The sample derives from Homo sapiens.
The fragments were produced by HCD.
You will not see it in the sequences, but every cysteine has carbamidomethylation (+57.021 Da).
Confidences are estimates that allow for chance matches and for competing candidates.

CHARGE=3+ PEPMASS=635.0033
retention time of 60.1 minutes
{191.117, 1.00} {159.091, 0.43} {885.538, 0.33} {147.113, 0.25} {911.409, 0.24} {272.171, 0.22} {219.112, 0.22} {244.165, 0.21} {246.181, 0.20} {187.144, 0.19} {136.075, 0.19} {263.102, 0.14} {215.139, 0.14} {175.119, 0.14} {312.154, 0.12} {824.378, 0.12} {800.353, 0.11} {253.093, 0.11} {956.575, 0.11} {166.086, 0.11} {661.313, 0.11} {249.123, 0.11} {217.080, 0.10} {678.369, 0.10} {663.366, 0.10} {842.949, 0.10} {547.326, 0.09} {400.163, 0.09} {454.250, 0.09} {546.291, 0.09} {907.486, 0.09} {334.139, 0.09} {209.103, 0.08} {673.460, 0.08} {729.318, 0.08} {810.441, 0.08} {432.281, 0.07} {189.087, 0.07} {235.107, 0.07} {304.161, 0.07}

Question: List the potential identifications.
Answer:
1. AFDTLFDHAPDKLSVVK (almost certain, 99%)

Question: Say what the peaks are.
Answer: 147.113 is y1 +K, 246.181 is y2 +V, 432.281 is y4 +SV, 673.460 is y6 +KL, 885.538 is y8 +PD, 956.575 is y9 +A, 547.326 is y10++ +H, 678.369 is y12++ +FD, 842.949 is y15++ +DTL, 219.112 is b2 +AF, 334.139 is b3 +D, 191.117 is a2, 187.144 is int TL-CO, 189.087 is int DT-CO, 209.103 is int HA, 215.139 is int TL, 217.080 is int DT, 235.107 is int FD-CO, 253.093 is int DH, 263.102 is int FD, 400.163 is int FDH

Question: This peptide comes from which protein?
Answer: Beta-parvin (PARVB, Q9HBI1), residues 241 to 257.